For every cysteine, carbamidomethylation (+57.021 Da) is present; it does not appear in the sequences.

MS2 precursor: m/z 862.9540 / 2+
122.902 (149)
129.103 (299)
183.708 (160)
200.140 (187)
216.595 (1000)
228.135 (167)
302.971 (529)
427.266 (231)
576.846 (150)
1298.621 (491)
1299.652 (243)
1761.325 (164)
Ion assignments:
1298.621 → y12
228.135 → b2 +NL
427.266 → b4 +KA
129.103 → y1-H2O
200.140 → a2
Assignment: NLKAPPPESWNTVSGK 60%

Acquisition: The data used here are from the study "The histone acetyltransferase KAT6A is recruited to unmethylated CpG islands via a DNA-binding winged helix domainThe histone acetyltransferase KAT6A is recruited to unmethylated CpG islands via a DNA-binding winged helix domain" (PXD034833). In terms of species, the sample is from Homo sapiens. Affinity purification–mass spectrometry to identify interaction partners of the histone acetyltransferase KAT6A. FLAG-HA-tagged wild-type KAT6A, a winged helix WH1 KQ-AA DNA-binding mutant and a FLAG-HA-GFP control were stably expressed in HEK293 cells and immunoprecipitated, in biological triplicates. Sample conditions: strain: HEK293; material: cells; extract: FLAG immunoprecipitation. The proteins underwent trypsin digestion. These are HCD spectra acquired on Q Exactive HF.